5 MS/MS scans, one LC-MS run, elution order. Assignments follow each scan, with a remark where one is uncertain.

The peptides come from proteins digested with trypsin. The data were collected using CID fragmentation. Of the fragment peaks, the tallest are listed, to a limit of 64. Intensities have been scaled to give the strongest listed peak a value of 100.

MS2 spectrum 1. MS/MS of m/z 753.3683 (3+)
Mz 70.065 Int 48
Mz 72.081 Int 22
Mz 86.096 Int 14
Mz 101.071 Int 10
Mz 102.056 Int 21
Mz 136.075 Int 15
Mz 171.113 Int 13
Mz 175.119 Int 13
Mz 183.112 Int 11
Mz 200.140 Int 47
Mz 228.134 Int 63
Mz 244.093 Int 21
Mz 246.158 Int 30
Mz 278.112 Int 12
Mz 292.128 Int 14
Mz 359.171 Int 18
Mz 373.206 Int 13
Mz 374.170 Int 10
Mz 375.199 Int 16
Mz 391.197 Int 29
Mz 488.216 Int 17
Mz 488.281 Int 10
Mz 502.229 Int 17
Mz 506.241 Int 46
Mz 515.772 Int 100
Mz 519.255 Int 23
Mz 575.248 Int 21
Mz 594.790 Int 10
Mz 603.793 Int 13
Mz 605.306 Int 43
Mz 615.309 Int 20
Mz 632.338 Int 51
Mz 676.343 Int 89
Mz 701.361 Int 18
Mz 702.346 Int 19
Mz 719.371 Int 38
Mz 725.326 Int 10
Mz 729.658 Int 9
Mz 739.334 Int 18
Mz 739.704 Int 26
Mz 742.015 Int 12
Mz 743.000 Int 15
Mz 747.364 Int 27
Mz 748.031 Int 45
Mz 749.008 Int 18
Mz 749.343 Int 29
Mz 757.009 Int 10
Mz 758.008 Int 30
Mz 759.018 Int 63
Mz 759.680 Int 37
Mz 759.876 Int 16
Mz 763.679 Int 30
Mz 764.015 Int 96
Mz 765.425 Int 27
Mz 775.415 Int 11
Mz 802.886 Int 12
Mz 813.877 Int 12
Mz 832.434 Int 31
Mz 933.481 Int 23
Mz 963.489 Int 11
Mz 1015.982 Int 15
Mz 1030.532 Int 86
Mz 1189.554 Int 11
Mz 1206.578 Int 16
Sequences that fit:
#1 QVYQISPFNEPTGVAVMEAR and a sodium ion in place of a proton (+21.982 Da), position not fixed by the fragments [probable]
Ions assigned:
Mz 70.065 Int 48 [immonium P]
Mz 72.081 Int 22 [immonium V]
Mz 86.096 Int 14 [immonium L/I]
Mz 101.071 Int 10 [a1]
Mz 102.056 Int 21 [immonium E]
Mz 136.075 Int 15 [immonium Y]
Mz 171.113 Int 13 [VA internal]
Mz 175.119 Int 13 [y1]
Mz 183.112 Int 11 [?]
Mz 200.140 Int 47 [a2]
Mz 228.134 Int 63 [b2]
Mz 244.093 Int 21 [?]
Mz 246.158 Int 30 [y2]
Mz 278.112 Int 12 [?]
Mz 292.128 Int 14 [YQ internal]
Mz 359.171 Int 18 [PFN internal]
Mz 373.206 Int 13 [?]
Mz 374.170 Int 10 [b3-NH3]
Mz 375.199 Int 16 [y3]
Mz 391.197 Int 29 [b3]
Mz 488.216 Int 17 [?]
Mz 488.281 Int 10 [?]
Mz 502.229 Int 17 [b4-NH3]
Mz 506.241 Int 46 [y4]
Mz 515.772 Int 100 [y10^2]
Mz 519.255 Int 23 [b4]
Mz 575.248 Int 21 [?]
Mz 594.790 Int 10 [?]
Mz 603.793 Int 13 [?]
Mz 605.306 Int 43 [y5]
Mz 615.309 Int 20 [b5-NH3]
Mz 632.338 Int 51 [b5]
Mz 676.343 Int 89 [y6]
Mz 701.361 Int 18 [b6-H2O]
Mz 702.346 Int 19 [b6-NH3]
Mz 719.371 Int 38 [b6]
Mz 725.326 Int 10 [?]
Mz 729.658 Int 9 [?]
Mz 739.334 Int 18 [?]
Mz 739.704 Int 26 [?]
Mz 742.015 Int 12 [?]
Mz 743.000 Int 15 [?]
Mz 747.364 Int 27 [parent-H2O^3]
Mz 748.031 Int 45 [?]
Mz 749.008 Int 18 [?]
Mz 749.343 Int 29 [?]
Mz 757.009 Int 10 [?]
Mz 758.008 Int 30 [?]
Mz 759.018 Int 63 [?]
Mz 759.680 Int 37 [?]
Mz 759.876 Int 16 [?]
Mz 763.679 Int 30 [?]
Mz 764.015 Int 96 [?]
Mz 765.425 Int 27 [?]
Mz 775.415 Int 11 [y7]
Mz 802.886 Int 12 [?]
Mz 813.877 Int 12 [y15^2]
Mz 832.434 Int 31 [y8]
Mz 933.481 Int 23 [y9]
Mz 963.489 Int 11 [b8]
Mz 1015.982 Int 15 [y18^2]
Mz 1030.532 Int 86 [y10]
Mz 1189.554 Int 11 [?]
Mz 1206.578 Int 16 [?]

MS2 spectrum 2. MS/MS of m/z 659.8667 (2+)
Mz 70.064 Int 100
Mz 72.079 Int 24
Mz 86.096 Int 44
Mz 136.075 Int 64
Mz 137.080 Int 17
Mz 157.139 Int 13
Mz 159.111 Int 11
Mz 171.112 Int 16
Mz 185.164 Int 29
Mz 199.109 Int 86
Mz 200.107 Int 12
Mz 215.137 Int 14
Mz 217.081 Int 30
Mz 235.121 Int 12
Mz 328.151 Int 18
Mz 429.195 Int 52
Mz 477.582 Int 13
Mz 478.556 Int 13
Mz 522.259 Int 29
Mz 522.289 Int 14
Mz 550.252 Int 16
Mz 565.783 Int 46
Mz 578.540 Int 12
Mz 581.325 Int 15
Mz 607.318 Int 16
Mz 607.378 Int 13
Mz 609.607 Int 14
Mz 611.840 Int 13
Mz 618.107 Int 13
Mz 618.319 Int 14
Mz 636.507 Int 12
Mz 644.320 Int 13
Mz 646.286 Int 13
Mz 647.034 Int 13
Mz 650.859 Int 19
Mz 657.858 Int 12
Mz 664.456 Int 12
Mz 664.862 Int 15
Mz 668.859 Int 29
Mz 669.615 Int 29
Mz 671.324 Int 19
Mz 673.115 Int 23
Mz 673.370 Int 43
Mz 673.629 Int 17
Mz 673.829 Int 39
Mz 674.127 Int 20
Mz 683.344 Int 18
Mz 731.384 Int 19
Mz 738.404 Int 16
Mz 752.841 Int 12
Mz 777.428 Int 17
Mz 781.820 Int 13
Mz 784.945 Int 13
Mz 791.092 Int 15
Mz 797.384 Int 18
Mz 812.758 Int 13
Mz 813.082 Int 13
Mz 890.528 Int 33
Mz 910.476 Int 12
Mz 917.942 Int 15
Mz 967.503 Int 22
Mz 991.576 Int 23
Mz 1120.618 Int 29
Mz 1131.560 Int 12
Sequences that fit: unidentified

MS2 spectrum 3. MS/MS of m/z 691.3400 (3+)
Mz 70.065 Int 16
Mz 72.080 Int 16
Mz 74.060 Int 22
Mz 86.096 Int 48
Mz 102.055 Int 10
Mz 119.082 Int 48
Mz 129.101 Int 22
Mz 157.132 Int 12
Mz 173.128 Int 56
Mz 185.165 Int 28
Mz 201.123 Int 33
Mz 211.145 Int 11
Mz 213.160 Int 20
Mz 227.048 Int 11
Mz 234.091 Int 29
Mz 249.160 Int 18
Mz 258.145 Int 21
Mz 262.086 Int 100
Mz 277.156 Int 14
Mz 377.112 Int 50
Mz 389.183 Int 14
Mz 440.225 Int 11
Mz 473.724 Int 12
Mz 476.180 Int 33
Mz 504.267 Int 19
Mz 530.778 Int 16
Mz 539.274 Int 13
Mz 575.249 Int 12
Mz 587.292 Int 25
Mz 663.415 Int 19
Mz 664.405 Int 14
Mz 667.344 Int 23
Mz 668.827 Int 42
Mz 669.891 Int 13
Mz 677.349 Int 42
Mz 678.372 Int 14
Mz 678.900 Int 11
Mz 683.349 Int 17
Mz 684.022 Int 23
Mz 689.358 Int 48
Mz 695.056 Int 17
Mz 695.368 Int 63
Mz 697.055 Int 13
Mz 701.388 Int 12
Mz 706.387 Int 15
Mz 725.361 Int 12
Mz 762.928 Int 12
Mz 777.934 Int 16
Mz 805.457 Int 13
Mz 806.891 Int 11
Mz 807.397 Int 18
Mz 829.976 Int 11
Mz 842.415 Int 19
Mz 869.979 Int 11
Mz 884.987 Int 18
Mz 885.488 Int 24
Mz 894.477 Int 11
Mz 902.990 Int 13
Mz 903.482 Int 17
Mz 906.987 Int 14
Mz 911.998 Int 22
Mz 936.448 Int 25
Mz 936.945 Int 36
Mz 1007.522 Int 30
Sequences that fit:
#1 SIGMAYIYPCPVDVMKER [likely]
Ions assigned:
Mz 70.065 Int 16 [immonium P]
Mz 72.080 Int 16 [immonium V]
Mz 74.060 Int 22 [?]
Mz 86.096 Int 48 [immonium L/I]
Mz 102.055 Int 10 [immonium E]
Mz 119.082 Int 48 [?]
Mz 129.101 Int 22 [?]
Mz 157.132 Int 12 [?]
Mz 173.128 Int 56 [a2]
Mz 185.165 Int 28 [?]
Mz 201.123 Int 33 [b2]
Mz 211.145 Int 11 [?]
Mz 213.160 Int 20 [?]
Mz 227.048 Int 11 [?]
Mz 234.091 Int 29 [?]
Mz 249.160 Int 18 [?]
Mz 258.145 Int 21 [b3]
Mz 262.086 Int 100 [?]
Mz 277.156 Int 14 [?]
Mz 377.112 Int 50 [?]
Mz 389.183 Int 14 [b4]
Mz 440.225 Int 11 [?]
Mz 473.724 Int 12 [?]
Mz 476.180 Int 33 [?]
Mz 504.267 Int 19 [?]
Mz 530.778 Int 16 [?]
Mz 539.274 Int 13 [?]
Mz 575.249 Int 12 [?]
Mz 587.292 Int 25 [y10^2]
Mz 663.415 Int 19 [?]
Mz 664.405 Int 14 [?]
Mz 667.344 Int 23 [?]
Mz 668.827 Int 42 [y11^2]
Mz 669.891 Int 13 [?]
Mz 677.349 Int 42 [?]
Mz 678.372 Int 14 [?]
Mz 678.900 Int 11 [?]
Mz 683.349 Int 17 [?]
Mz 684.022 Int 23 [?]
Mz 689.358 Int 48 [?]
Mz 695.056 Int 17 [?]
Mz 695.368 Int 63 [?]
Mz 697.055 Int 13 [?]
Mz 701.388 Int 12 [?]
Mz 706.387 Int 15 [?]
Mz 725.361 Int 12 [y12^2]
Mz 762.928 Int 12 [?]
Mz 777.934 Int 16 [?]
Mz 805.457 Int 13 [?]
Mz 806.891 Int 11 [y13^2]
Mz 807.397 Int 18 [y13^2+i]
Mz 829.976 Int 11 [?]
Mz 842.415 Int 19 [y14^2]
Mz 869.979 Int 11 [?]
Mz 884.987 Int 18 [?]
Mz 885.488 Int 24 [?]
Mz 894.477 Int 11 [?]
Mz 902.990 Int 13 [?]
Mz 903.482 Int 17 [?]
Mz 906.987 Int 14 [?]
Mz 911.998 Int 22 [?]
Mz 936.448 Int 25 [y16^2]
Mz 936.945 Int 36 [y16^2+i]
Mz 1007.522 Int 30 [?]

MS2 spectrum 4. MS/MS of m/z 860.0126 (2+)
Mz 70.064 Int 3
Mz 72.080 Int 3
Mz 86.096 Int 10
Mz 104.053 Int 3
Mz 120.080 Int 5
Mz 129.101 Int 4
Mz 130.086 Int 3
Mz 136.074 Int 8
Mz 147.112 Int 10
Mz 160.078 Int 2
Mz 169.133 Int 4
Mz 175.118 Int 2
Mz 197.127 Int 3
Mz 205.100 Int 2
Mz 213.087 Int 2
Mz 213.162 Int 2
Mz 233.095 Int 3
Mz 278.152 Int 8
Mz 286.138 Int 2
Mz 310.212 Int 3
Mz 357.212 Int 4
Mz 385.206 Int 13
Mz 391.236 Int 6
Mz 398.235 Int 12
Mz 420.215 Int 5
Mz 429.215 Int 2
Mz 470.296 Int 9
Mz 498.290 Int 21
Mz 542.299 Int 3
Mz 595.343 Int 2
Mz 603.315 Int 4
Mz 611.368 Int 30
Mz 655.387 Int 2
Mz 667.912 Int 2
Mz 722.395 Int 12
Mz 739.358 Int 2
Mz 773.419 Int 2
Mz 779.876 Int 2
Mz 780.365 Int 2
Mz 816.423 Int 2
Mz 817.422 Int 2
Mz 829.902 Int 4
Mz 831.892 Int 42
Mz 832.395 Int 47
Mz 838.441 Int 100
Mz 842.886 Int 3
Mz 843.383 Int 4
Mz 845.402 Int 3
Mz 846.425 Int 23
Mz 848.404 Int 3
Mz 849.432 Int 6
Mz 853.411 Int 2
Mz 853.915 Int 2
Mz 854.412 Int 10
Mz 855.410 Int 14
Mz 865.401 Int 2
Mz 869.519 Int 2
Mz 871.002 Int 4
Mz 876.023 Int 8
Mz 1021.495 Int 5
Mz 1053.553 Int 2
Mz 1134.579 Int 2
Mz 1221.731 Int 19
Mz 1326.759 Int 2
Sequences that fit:
#1 LGDVIPPGITIVAQAVR [possible]
Ions assigned:
Mz 70.064 Int 3 [immonium P]
Mz 72.080 Int 3 [immonium V]
Mz 86.096 Int 10 [immonium L/I]
Mz 104.053 Int 3 [?]
Mz 120.080 Int 5 [?]
Mz 129.101 Int 4 [?]
Mz 130.086 Int 3 [?]
Mz 136.074 Int 8 [?]
Mz 147.112 Int 10 [?]
Mz 160.078 Int 2 [?]
Mz 169.133 Int 4 [?]
Mz 175.118 Int 2 [y1]
Mz 197.127 Int 3 [?]
Mz 205.100 Int 2 [?]
Mz 213.087 Int 2 [?]
Mz 213.162 Int 2 [?]
Mz 233.095 Int 3 [?]
Mz 278.152 Int 8 [?]
Mz 286.138 Int 2 [b3]
Mz 310.212 Int 3 [VIP internal]
Mz 357.212 Int 4 [a4]
Mz 385.206 Int 13 [b4]
Mz 391.236 Int 6 [?]
Mz 398.235 Int 12 [?]
Mz 420.215 Int 5 [?]
Mz 429.215 Int 2 [?]
Mz 470.296 Int 9 [a5]
Mz 498.290 Int 21 [b5]
Mz 542.299 Int 3 [?]
Mz 595.343 Int 2 [b6]
Mz 603.315 Int 4 [?]
Mz 611.368 Int 30 [y12^2]
Mz 655.387 Int 2 [?]
Mz 667.912 Int 2 [y13^2]
Mz 722.395 Int 12 [?]
Mz 739.358 Int 2 [?]
Mz 773.419 Int 2 [?]
Mz 779.876 Int 2 [?]
Mz 780.365 Int 2 [?]
Mz 816.423 Int 2 [?]
Mz 817.422 Int 2 [?]
Mz 829.902 Int 4 [?]
Mz 831.892 Int 42 [?]
Mz 832.395 Int 47 [?]
Mz 838.441 Int 100 [?]
Mz 842.886 Int 3 [?]
Mz 843.383 Int 4 [?]
Mz 845.402 Int 3 [?]
Mz 846.425 Int 23 [?]
Mz 848.404 Int 3 [?]
Mz 849.432 Int 6 [?]
Mz 853.411 Int 2 [?]
Mz 853.915 Int 2 [?]
Mz 854.412 Int 10 [?]
Mz 855.410 Int 14 [?]
Mz 865.401 Int 2 [?]
Mz 869.519 Int 2 [?]
Mz 871.002 Int 4 [?]
Mz 876.023 Int 8 [?]
Mz 1021.495 Int 5 [?]
Mz 1053.553 Int 2 [?]
Mz 1134.579 Int 2 [?]
Mz 1221.731 Int 19 [y12]
Mz 1326.759 Int 2 [?]

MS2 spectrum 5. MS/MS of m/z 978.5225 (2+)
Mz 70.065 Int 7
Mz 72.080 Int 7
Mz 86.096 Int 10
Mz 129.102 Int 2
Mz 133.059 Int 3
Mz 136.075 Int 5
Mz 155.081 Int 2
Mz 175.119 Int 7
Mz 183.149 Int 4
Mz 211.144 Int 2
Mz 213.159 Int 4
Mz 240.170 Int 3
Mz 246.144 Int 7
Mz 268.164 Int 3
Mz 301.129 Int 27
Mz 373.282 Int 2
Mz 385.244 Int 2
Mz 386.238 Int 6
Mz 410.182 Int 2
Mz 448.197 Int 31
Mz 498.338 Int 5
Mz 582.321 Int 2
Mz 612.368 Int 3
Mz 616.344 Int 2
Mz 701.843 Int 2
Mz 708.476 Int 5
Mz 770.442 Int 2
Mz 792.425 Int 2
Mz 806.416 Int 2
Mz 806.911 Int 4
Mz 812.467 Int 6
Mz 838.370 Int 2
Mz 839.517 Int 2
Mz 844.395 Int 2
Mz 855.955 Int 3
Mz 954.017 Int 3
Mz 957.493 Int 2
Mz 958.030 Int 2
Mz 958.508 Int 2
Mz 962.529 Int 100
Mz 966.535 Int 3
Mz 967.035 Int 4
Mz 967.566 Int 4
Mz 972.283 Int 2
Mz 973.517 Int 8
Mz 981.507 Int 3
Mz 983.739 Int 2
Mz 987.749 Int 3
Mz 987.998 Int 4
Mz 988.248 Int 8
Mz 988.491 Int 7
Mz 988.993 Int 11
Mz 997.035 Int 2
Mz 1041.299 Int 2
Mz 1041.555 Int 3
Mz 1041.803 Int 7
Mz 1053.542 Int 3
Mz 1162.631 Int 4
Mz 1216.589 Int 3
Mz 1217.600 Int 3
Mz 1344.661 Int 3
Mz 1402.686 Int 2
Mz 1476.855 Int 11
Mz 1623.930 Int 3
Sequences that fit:
#1 FPQYLQYLYQGPIVLN [possible]
Ions assigned:
Mz 70.065 Int 7 [immonium P]
Mz 72.080 Int 7 [immonium V]
Mz 86.096 Int 10 [immonium L/I]
Mz 129.102 Int 2 [?]
Mz 133.059 Int 3 [y1]
Mz 136.075 Int 5 [immonium Y]
Mz 155.081 Int 2 [?]
Mz 175.119 Int 7 [?]
Mz 183.149 Int 4 [?]
Mz 211.144 Int 2 [?]
Mz 213.159 Int 4 [?]
Mz 240.170 Int 3 [?]
Mz 246.144 Int 7 [y2]
Mz 268.164 Int 3 [?]
Mz 301.129 Int 27 [?]
Mz 373.282 Int 2 [?]
Mz 385.244 Int 2 [?]
Mz 386.238 Int 6 [?]
Mz 410.182 Int 2 [?]
Mz 448.197 Int 31 [?]
Mz 498.338 Int 5 [?]
Mz 582.321 Int 2 [?]
Mz 612.368 Int 3 [y6]
Mz 616.344 Int 2 [?]
Mz 701.843 Int 2 [?]
Mz 708.476 Int 5 [?]
Mz 770.442 Int 2 [?]
Mz 792.425 Int 2 [?]
Mz 806.416 Int 2 [?]
Mz 806.911 Int 4 [?]
Mz 812.467 Int 6 [?]
Mz 838.370 Int 2 [?]
Mz 839.517 Int 2 [?]
Mz 844.395 Int 2 [?]
Mz 855.955 Int 3 [?]
Mz 954.017 Int 3 [?]
Mz 957.493 Int 2 [?]
Mz 958.030 Int 2 [?]
Mz 958.508 Int 2 [?]
Mz 962.529 Int 100 [?]
Mz 966.535 Int 3 [?]
Mz 967.035 Int 4 [?]
Mz 967.566 Int 4 [?]
Mz 972.283 Int 2 [?]
Mz 973.517 Int 8 [?]
Mz 981.507 Int 3 [?]
Mz 983.739 Int 2 [?]
Mz 987.749 Int 3 [?]
Mz 987.998 Int 4 [?]
Mz 988.248 Int 8 [?]
Mz 988.491 Int 7 [?]
Mz 988.993 Int 11 [?]
Mz 997.035 Int 2 [?]
Mz 1041.299 Int 2 [?]
Mz 1041.555 Int 3 [?]
Mz 1041.803 Int 7 [?]
Mz 1053.542 Int 3 [b8]
Mz 1162.631 Int 4 [y10-NH3]
Mz 1216.589 Int 3 [b9]
Mz 1217.600 Int 3 [b9+i]
Mz 1344.661 Int 3 [b10]
Mz 1402.686 Int 2 [?]
Mz 1476.855 Int 11 [?]
Mz 1623.930 Int 3 [?]